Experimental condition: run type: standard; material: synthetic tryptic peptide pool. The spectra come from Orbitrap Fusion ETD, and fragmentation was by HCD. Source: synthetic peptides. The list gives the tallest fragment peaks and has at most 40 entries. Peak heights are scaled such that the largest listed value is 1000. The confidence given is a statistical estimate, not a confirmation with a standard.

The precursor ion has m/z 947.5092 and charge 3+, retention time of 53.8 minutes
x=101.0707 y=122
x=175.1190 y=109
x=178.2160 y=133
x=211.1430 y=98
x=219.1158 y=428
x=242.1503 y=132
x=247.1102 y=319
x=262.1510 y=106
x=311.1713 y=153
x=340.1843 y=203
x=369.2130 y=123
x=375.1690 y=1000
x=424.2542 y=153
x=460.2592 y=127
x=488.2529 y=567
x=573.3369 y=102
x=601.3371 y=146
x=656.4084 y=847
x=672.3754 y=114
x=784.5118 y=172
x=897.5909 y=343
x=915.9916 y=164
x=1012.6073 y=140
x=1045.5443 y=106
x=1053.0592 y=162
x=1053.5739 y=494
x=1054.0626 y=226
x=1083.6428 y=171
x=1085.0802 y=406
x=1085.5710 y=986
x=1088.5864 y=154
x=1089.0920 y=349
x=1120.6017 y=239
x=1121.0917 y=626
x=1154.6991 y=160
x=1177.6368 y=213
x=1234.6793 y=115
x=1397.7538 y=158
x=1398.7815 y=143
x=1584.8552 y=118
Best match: M(+15.99)VQLIAPLEVM(+15.99)WNEAADLKPLALSR
Certainty: 98%
Alternative assignments: none
Mods: oxidation on M1 and oxidation on M11
Chemical formula: C127H210N32O37S2
Theoretical neutral mass: 2839.4976 Da
Mass error: +2.9 ppm
Intensity explained: 83%
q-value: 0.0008
Labelled peaks:
mz,ion
375.17,b(3)
1085.57,y(19)^2+i
656.41,y(6)
1121.09,y(20)^2+i
488.25,b(4)
219.12,a(2)
1085.08,y(19)^2
1089.09,y(20)-64^2+i
897.59,y(8)
247.11,b(2)
1120.60,y(20)^2
340.18,int PLE
784.51,y(7)
1083.64,y(10)
1053.06,y(19)-64^2
1154.70,y(11)
1397.75,y(13)
1088.59,y(20)-64^2
424.25,b(4)-64
311.17,b(3)-64
601.34,b(5)
1012.61,y(9)
242.15,int QL
460.26,a(4)
101.07,Imm-Q
672.38,b(6)
175.12,y(1)
262.15,y(2)
573.34,a(5)
211.14,int PL